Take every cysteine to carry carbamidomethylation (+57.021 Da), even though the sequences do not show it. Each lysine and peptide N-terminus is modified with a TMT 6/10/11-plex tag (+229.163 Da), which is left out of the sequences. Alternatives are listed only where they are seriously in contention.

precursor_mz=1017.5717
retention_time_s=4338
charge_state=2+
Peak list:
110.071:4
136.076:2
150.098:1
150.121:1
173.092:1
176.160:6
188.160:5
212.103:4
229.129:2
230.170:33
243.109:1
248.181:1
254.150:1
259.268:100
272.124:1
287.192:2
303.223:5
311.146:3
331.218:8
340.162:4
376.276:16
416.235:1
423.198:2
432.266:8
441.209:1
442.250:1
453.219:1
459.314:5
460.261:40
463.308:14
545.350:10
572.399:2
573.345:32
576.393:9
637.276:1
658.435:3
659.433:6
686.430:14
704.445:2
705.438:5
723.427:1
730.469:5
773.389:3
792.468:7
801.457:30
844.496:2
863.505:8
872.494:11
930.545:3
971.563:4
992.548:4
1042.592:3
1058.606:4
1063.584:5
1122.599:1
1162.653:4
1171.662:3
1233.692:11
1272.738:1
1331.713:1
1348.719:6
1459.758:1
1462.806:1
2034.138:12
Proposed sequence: TELIN[+0.9840]AVAEASELSK, secure
Modifications: deamidation on N5
Share of listed intensity explained: 62%
Bonds covered: 14 of 14
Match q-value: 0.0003
Observed mass: 2033.129 Da
Residues the ladder does not order: none
Peak annotations: 230.170 -> whole tag, 272.124 -> internal AEA, 303.223 -> a1, 331.218 -> b1, 376.276 -> y1, 432.266 -> a2, 442.250 -> b2-H2O, 460.261 -> b2, 463.308 -> y2, 545.350 -> a3, 573.345 -> b3, 576.393 -> y3, 658.435 -> a4, 686.430 -> b4, 705.438 -> y4, 792.468 -> y5, 801.457 -> b5, 844.496 -> a6, 863.505 -> y6, 872.494 -> b6, 971.563 -> b7, 992.548 -> y7, 1042.592 -> b8, 1063.584 -> y8, 1162.653 -> y9, 1233.692 -> y10, 1348.719 -> y11, 2034.138 -> p

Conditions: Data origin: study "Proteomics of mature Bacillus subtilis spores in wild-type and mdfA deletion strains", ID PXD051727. The sample comes from Bacillus subtilis PY79. Recorded for this sample: strain: PY79; material: mature spores; extract: high pH reversed-phase peptide fraction; fraction: 2. Proteins were subjected to digestion with trypsin. Acquired on Orbitrap Fusion.